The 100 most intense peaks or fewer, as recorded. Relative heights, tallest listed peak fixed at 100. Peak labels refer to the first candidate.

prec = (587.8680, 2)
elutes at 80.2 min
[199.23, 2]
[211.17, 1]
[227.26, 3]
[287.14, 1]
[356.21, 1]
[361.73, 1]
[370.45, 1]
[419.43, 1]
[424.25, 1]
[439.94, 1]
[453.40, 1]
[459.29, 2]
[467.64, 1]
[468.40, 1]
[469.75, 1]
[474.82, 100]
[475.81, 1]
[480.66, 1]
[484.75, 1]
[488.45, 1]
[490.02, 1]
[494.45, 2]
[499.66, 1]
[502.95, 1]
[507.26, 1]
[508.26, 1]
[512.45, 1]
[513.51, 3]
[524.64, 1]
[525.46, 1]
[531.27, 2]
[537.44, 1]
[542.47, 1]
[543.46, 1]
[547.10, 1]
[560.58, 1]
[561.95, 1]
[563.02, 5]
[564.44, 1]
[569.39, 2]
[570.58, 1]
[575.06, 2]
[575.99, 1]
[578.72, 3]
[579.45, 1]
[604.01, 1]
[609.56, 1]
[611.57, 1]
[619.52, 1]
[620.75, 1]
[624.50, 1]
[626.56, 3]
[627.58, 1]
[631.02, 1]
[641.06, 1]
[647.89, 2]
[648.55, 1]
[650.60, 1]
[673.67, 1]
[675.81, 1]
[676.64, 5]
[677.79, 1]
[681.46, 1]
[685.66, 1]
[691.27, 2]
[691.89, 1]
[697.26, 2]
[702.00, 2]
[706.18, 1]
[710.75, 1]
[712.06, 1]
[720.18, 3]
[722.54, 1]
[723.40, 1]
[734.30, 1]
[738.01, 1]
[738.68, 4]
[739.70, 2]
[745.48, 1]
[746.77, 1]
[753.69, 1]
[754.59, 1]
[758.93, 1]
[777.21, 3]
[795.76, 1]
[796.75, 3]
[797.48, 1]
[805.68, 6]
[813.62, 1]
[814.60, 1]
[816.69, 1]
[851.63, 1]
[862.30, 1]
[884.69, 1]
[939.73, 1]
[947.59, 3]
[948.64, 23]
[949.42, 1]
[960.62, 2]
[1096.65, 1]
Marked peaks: 738.68: y8, 948.64: y10, 474.82: y10 2+, 531.27: y11 2+, 227.26: b2, 199.23: a2, 739.70: y8 M+1
Candidates:
- IIPLGGVGEIAK[+8.0142] | 80%

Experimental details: The sample material stems from Staphylococcus aureus subsp. aureus str. Newman. Proteins were cut into peptides with trypsin. Peptide fragmentation: CID. MS2 resolution: low (0.5 m/z tolerance).